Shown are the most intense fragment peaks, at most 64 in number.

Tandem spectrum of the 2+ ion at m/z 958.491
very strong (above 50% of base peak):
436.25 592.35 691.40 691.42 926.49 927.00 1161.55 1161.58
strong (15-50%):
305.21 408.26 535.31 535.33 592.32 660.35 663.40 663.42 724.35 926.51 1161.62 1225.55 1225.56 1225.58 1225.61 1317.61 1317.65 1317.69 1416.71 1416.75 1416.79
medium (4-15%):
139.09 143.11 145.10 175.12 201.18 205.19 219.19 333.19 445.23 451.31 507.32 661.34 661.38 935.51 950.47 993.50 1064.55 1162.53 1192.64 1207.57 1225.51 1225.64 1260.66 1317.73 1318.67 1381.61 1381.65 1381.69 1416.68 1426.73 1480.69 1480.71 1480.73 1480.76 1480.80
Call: (itraq8)-MVGVPAAFDM(ox)MLTGR 0.50; or (itraq8)-MVGVPAAFDMM(ox)LTGR 0.50
Protein: enoyl-CoA hydratase (HADHA, A0ABI7XMS2); Residues: 191-205; Taxon: Felis catus; Measured neutral mass: 1914.967 Da
Interpreted peaks for the first candidate: 175.12 [y(1)] | 333.19 [y(3)] | 408.26 [a(1)] | 436.25 [b(1)] | 507.32 [a(2)] | 535.33 [b(2)] | 592.35 [b(3)] | 660.35 [y(6)-CH4SO] | 691.40 [b(4)] | 724.35 [y(6)] | 926.49 [p-CH4SO 2+] | 1192.64 [b(9)] | 1207.57 [y(11)-H2O] | 1225.56 [y(11)] | 1381.65 [y(13)] | 1480.73 [y(14)]

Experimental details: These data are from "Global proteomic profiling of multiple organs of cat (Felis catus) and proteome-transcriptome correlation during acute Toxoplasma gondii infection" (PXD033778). The sample under study is from Felis catus. Experimental condition: time: 7 days post-infection. Digestion enzyme: trypsin. Source instrument: TripleTOF 5600.